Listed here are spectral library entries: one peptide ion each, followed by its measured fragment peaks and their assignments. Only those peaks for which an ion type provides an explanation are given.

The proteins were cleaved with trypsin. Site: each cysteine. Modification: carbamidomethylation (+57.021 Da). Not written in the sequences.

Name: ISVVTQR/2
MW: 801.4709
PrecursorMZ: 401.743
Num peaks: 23
60.0447 2 immonium S
72.0808 25 immonium V
74.0601 17 immonium T
84.0444 16 immonium Q-NH3
86.0965 100 immonium L/I
101.0708 4 immonium Q
159.1124 4 internal-SV-CO
171.1490 3 internal-VV-CO
173.1284 15 a2
175.1188 14 y1
183.1133 5 b2-H2O
187.1076 2 internal-SV
199.1441 1 internal-VV
201.1232 11 b2
230.1130 2 internal-TQ
282.1809 24 b3-H2O
286.1500 2 y2-NH3
387.1968 3 y3-NH3
404.2246 13 y3
503.2935 20 y4
602.3613 18 y5
671.3796 2 y6-H2O
689.3932 26 y6
Confidence: 98%

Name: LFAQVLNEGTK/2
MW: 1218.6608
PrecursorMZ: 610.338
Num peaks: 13
86.0965 97 immonium L/I
101.0710 13 immonium Q
120.0806 100 immonium F
200.1030 16 internal-AQ
233.1645 100 a2
261.1594 50 b2
299.1705 8 internal-AQV
305.1839 16 y3
434.2248 6 y4
548.2664 18 y5
661.3578 36 y6
760.4233 36 y7
959.5178 46 y9
Confidence: 99%

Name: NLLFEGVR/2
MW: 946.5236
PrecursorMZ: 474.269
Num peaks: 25
72.0807 23 immonium V
84.0442 6 immonium E-H2O
86.0964 100 immonium L/I
87.0553 5 a1
102.0550 4 immonium E
112.0870 3 immonium R-NH3
120.0807 37 immonium F
158.0925 5 y1-NH3
175.1188 16 y1
199.1807 5 internal-LL-CO
200.1391 87 a2
211.1070 1 b2-NH3
227.1744 2 internal-LL
228.1342 26 b2
233.1646 5 internal-LF-CO
257.1617 1 y2-NH3
261.1594 4 internal-LF
314.1824 4 y3-NH3
323.2066 3 b3-H2O
331.2086 19 y3
334.1365 2 internal-FEG
341.2183 9 b3
460.2513 11 y4
607.3189 42 y5
720.4028 38 y6
Confidence: 99%

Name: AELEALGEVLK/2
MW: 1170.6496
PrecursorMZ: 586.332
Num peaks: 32
84.0445 12 immonium E-H2O
84.0808 20 immonium K-NH3
86.0965 100 immonium L/I
102.0551 26 immonium E
129.1020 15 y1-H2O
130.0865 11 y1-NH3
147.1127 12 y1
157.1333 2 internal-AL-CO
159.0771 2 internal-GE-CO
173.0922 41 a2
185.1278 3 internal-AL
187.0721 3 internal-GE
201.0872 69 b2
215.1393 23 internal-EL-CO
225.1223 1 internal-EL-H2O
242.1861 2 y2-H2O
243.1341 21 internal-EL
260.1969 12 y2
286.1397 10 internal-GEV
296.1603 2 b3-H2O
300.1557 6 internal-LGE
314.1709 19 b3
359.2651 6 y3
371.1940 2 internal-EALG
399.2238 5 internal-LGEV
443.2144 3 b4
545.3307 20 y5
658.4174 13 y6
729.4506 25 y7
840.4896 2 y8-H2O
858.4949 19 y8
971.5850 10 y9
Confidence: 99%

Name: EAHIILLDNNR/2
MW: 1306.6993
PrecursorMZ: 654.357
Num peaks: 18
110.0714 100 immonium H
158.0922 4 y1-NH3
175.1186 8 y1
223.1557 20 internal-HI-CO
251.1508 18 internal-HI
320.1353 36 b3-H2O
338.1464 76 b3
403.2036 28 y3
423.2336 6 a4
433.2199 15 b4-H2O
451.2292 21 b4
518.2335 15 y4
546.3042 7 b5-H2O
564.3152 5 b5
631.3119 16 y5
744.4018 44 y6
857.4841 86 y7
970.5700 27 y8
Confidence: 99%